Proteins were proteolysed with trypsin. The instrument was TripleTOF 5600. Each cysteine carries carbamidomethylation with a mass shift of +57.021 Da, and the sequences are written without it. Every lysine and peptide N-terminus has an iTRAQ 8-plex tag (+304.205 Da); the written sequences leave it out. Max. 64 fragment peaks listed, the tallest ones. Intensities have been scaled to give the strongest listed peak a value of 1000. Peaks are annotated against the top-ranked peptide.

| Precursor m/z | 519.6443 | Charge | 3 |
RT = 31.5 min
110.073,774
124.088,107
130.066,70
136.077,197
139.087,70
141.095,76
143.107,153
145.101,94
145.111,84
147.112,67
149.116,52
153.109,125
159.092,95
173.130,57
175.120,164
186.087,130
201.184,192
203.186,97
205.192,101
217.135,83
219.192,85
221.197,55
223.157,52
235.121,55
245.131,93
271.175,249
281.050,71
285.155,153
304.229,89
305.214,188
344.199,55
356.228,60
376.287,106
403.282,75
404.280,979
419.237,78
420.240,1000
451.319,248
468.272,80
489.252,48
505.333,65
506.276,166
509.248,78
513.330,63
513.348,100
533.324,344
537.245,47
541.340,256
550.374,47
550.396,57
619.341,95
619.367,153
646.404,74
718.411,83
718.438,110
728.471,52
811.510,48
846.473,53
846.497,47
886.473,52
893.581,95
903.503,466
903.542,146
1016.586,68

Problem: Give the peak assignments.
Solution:
175.12 y1
506.28 y4
619.37 y5
718.44 y6
846.50 y7
903.50 y8
1016.59 y9
404.28 b1
541.34 b2
271.18 b2^2+
356.23 b4^2+
489.25 y4-17
245.13 y4-17^2+
886.47 y8-17
376.29 a1
513.35 a2
186.09 GQ internal
285.16 GQV internal
344.20 VIM internal
110.07 imm. H
305.21 tag ion

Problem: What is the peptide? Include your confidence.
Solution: VHIGQVIMSIR
Estimated confidence: 99%
Other contenders: none

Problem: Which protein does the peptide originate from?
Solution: Ribosomal protein L10e/L16 domain-containing protein (RPL10, A0ABI7VUF4), residues 129 to 139 (shared; other genes: 1).

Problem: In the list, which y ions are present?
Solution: y1, y4, y5, y6, y7, y8 and y9.